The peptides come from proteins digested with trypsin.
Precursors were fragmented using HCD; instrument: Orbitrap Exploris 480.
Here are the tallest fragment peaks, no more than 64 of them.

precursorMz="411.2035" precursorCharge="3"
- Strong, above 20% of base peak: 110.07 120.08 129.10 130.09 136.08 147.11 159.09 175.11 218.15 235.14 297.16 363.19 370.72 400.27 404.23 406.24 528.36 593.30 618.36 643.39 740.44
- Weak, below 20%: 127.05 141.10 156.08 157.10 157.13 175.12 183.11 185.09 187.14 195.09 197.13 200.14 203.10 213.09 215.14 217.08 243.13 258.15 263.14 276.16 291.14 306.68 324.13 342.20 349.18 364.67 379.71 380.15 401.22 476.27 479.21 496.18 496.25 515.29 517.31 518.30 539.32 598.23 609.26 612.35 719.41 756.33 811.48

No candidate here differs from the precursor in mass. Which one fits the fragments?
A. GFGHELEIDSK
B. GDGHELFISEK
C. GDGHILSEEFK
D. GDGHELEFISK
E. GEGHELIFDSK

B
A count of matched b and y ions gives 1 for A, 7 for B, 3 for C, 3 for D and 1 for E.

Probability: 0.99
Fragment annotation:
- y1+, 147.11
- y2+, 276.16
- y3+, 363.19
- y4+, 476.27
- b5+, 496.18
- b6+, 609.26
- b7+, 756.33
- y1-H2O+, 129.10
- y1-NH3+, 130.09
- y2-H2O+, 258.15
- int(GHE), 324.13
- immonium H, 110.07
- immonium F, 120.08
Further peaks fit a co-eluting peptide: VYTDLELAPDKPRK/4 at m/z 411.98, with b2+ 263.14, y3+ 400.27, b4+ 479.21, y4+ 528.36, y5+ 643.39, y6+ 740.44, y7+ 811.48